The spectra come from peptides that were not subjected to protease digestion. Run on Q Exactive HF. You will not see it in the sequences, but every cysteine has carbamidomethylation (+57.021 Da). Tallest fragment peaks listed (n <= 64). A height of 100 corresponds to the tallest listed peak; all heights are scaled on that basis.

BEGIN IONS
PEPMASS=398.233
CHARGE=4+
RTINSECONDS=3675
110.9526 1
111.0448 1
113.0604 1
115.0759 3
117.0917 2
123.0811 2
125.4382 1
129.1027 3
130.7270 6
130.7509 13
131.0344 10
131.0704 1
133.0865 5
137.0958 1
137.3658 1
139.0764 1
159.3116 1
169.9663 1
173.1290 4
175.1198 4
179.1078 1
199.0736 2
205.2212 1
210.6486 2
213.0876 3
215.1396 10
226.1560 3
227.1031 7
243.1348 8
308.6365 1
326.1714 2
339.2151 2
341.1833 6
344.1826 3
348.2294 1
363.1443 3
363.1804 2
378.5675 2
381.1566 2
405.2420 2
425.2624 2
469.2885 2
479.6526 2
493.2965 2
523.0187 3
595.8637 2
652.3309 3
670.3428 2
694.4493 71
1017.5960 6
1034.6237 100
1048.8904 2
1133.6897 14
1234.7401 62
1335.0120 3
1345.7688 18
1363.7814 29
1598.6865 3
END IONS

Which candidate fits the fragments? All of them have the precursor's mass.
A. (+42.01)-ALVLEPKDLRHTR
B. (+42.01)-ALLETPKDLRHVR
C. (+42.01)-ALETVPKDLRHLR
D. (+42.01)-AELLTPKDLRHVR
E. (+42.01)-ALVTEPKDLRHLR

C fits best. Number of matched b and y ions: 2 for A, 2 for B, 10 for C, 2 for D and 7 for E.

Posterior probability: 99%
Explained peaks: 175.1198 (y1), 215.1396 (internal-LE-28), 226.1560 (internal-PK), 243.1348 (internal-LE), 326.1714 (internal-LET-18), 339.2151 (y5-17^2+), 341.1833 (internal-PKD), 344.1826 (internal-LET), 378.5675 (y9^3+), 405.2420 (y6^2+), 425.2624 (y3), 469.2885 (y7^2+), 694.4493 (y5), 1017.5960 (y8-17), 1034.6237 (y8), 1133.6897 (y9), 1234.7401 (y10), 1345.7688 (y11-18), 1363.7814 (y11)